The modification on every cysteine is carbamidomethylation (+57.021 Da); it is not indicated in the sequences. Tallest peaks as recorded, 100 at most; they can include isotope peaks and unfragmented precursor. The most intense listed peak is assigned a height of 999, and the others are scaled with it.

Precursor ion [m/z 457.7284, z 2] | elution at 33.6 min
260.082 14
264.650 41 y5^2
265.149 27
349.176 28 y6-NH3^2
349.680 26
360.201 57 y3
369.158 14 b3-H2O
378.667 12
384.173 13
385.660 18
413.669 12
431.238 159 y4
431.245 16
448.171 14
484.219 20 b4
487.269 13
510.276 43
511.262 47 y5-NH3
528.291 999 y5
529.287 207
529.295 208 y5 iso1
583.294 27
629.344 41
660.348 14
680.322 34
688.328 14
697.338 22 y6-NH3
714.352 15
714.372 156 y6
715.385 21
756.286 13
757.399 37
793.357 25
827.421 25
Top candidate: EAWPAGQR
Estimated confidence: 99%
Mods: none | Chemical formula: C40H59N13O12 | Precursor mass error: +1.8 ppm | Cleavages seen: 4 of 7 | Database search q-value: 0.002 | Neutral mass: 913.442 Da | Order not shown by the fragments: E1-A2, G6-R8

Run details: Septimatrevirus and Pbunavirus phages were isolated and characterized for host range against carbapenem-resistant Pseudomonas aeruginosa, cytotoxicity and cocktail stability. Proteomics was used to characterize a purified phage preparation (virion proteins); a single run is deposited. Proteolysis was carried out with trypsin. Measurements were performed with timsTOF HT as the instrument.